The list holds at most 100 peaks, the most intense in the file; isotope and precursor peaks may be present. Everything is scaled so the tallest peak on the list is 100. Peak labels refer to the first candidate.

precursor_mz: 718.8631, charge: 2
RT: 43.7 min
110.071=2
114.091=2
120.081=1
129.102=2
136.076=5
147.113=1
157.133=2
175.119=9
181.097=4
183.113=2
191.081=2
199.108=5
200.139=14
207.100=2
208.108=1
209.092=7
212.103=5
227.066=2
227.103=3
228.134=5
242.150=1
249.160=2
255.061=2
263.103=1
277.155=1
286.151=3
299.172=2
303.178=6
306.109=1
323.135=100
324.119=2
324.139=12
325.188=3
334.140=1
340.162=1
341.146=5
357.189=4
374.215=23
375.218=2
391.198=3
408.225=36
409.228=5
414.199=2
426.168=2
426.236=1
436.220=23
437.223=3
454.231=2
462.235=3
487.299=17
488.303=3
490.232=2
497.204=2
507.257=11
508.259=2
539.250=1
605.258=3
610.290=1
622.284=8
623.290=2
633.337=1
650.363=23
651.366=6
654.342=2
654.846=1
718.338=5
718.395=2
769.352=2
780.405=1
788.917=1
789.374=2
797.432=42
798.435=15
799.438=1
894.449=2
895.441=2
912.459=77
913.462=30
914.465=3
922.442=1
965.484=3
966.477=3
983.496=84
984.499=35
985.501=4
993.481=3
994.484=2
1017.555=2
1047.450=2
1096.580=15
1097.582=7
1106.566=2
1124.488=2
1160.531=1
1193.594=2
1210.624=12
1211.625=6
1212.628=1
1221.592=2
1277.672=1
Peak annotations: 120.081 imm F | 136.076 imm Y | 175.119 y1 | 199.108 a2 | 200.139 internal NL-CO | 209.092 b2-H2O | 212.103 internal PN | 227.103 b2 | 228.134 internal NL | 249.160 internal YI-CO | 263.103 internal DF | 277.155 internal YI | 286.151 y2-NH3 | 299.172 internal NLA | 303.178 y2 | 323.135 b3-H2O | 324.119 b3-NH3 | 324.139 b3-H2O iso1 | 325.188 internal PNL | 334.140 internal ADF | 341.146 b3 | 357.189 y3-NH3 | 374.215 y3 | 375.218 y3 iso1 | 414.199 internal NLAD | 426.168 internal DFY | 426.236 a4 | 436.220 b4-H2O | 437.223 b4-H2O iso1 | 454.231 b4 | 487.299 y4 | 488.303 y4 iso1 | 497.204 internal ADFY | 507.257 b5-H2O | 508.259 b5-H2O iso1 | 539.250 internal DFYI | 622.284 b6-H2O | 623.290 b6-H2O iso1 | 633.337 y5-NH3 | 650.363 y5 | 651.366 y5 iso1 | 654.342 y11 2+ | 654.846 y11 2+ iso1 | 769.352 b7-H2O | 780.405 y6-NH3 | 797.432 y6 | 798.435 y6 iso1 | 799.438 y6 iso2 | 894.449 y7-H2O | 895.441 y7-NH3 | 912.459 y7 | 913.462 y7 iso1 | 914.465 y7 iso2 | 965.484 y8-H2O | 983.496 y8 | 984.499 y8 iso1 | 985.501 y8 iso2 | 1096.580 y9 | 1097.582 y9 iso1 | 1193.594 y10-NH3 | 1210.624 y10 | 1211.625 y10 iso1 | 1212.628 y10 iso2
Peptide candidates:
1. EPNLADFYIAQR	near certain
Modified residues: none | Chemical formula: C65H97N17O20 | Calculated monoisotopic mass: 1435.7096 Da | Precursor mass error: +1.4 ppm | Explained intensity: 86% | Measured neutral mass: 1435.712 Da

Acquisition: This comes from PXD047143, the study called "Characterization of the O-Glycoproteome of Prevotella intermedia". The sample is from Prevotella intermedia ATCC 25611 = DSM 20706. Recorded for this sample: strain: ATCC 25611. Protease: trypsin. The peptides were measured on Orbitrap Fusion Lumos.